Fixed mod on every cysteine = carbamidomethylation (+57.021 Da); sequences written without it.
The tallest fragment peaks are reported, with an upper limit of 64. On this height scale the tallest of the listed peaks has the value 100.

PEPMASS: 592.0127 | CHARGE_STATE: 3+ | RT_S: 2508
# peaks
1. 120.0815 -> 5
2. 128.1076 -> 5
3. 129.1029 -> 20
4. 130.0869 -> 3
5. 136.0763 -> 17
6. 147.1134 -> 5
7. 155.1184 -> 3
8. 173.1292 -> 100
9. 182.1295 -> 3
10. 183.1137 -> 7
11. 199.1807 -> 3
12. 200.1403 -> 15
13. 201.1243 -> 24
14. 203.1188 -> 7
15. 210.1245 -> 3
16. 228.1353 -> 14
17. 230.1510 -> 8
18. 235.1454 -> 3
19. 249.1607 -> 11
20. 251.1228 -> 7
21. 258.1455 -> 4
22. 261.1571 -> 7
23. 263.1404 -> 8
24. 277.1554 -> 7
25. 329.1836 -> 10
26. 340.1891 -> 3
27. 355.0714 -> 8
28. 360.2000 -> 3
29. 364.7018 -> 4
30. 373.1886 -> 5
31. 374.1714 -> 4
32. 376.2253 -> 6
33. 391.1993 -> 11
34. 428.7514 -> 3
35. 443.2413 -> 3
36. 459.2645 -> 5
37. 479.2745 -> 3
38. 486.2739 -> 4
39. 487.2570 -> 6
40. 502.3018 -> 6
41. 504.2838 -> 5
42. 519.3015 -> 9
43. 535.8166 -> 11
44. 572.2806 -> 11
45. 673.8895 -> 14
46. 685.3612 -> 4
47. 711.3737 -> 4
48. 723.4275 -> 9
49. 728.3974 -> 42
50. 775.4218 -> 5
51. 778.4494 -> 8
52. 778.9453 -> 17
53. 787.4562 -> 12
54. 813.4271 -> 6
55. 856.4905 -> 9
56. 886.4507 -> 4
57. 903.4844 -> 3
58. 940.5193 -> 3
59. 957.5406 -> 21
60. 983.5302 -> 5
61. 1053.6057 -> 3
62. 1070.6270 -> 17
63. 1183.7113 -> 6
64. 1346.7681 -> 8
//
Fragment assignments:
129.1029,y1-H2O
130.0869,y1-NH3
136.0763,Y immonium
147.1134,y1
173.1292,a2
183.1137,b2-H2O
200.1403,int. VQ-CO
201.1243,b2
228.1353,int. VQ
230.1510,int. TK
235.1454,int. VY-CO
249.1607,int. YI-CO
261.1571,y2
263.1404,int. VY
277.1554,int. YI
329.1836,b3
340.1891,int. PEL
364.7018,y6^2
376.2253,int. VYI
391.1993,int. QVY
428.7514,y7^2
479.2745,y8^2
502.3018,y4
504.2838,int. QVYI
535.8166,y9^2
673.8895,y11^2
711.3737,y6-NH3
723.4275,y12^2
728.3974,y6
778.4494,y13-H2O^2
778.9453,y13-NH3^2
787.4562,y13^2
856.4905,y7
940.5193,y8-NH3
957.5406,y8
1053.6057,y9-NH3
1070.6270,y9
1183.7113,y10
1346.7681,y11
Ranking: {"TVQVYIITKPELQNK": 0.99}
Modifications: none
Formula: C81H136N20O24
Calculated monoisotopic mass: 1773.0036 Da
Share of listed intensity explained: 80%
Bond coverage: 11 of 14
Protein match: GATOR1 complex protein NPRL2 (NPRL2, Q8WTW4)
Residues: 39-53
Organism: Homo sapiens

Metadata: The sample was prepared from Homo sapiens. Which fragmentation method? HCD.